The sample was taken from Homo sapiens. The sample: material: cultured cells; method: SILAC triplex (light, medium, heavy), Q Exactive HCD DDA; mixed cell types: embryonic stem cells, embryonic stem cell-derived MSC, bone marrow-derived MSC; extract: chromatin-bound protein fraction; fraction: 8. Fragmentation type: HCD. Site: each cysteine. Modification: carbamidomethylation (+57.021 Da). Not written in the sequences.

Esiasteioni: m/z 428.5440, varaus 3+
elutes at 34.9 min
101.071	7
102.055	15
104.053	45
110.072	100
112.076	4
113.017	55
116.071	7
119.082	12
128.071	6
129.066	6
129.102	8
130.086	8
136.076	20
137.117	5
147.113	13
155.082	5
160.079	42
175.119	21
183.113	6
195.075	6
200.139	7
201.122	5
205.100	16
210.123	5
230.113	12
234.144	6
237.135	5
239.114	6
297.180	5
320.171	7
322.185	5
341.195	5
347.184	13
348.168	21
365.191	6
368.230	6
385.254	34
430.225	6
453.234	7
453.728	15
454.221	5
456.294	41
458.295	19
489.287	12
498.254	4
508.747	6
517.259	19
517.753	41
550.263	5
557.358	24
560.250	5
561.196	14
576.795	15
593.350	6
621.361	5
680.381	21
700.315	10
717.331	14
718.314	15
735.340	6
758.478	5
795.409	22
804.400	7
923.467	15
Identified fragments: 175.119 y1, 385.254 y3, 456.294 y4, 593.350 y5, 297.180 y5(2+), 680.381 y6, 795.409 y7, 923.467 y8, 576.795 y10(2+), 368.230 y3-17, 453.234 y8-18(2+), 453.728 y8-17(2+), 517.259 y9-18(2+), 517.753 y9-17(2+), 205.100 a2, 230.113 internal-TQ, 101.071 immonium Q, 104.053 immonium M, 110.072 immonium H
Assignment: MTQQDSHAPLR
ID confidence: high
Chemical formula: C52H86N18O18S
Error: +1.1 ppm
Share of listed intensity explained: 49%
Source protein: ATP-dependent RNA helicase DHX30 (DHX30, Q7L2E3)
Precursor neutral mass: 1282.610 Da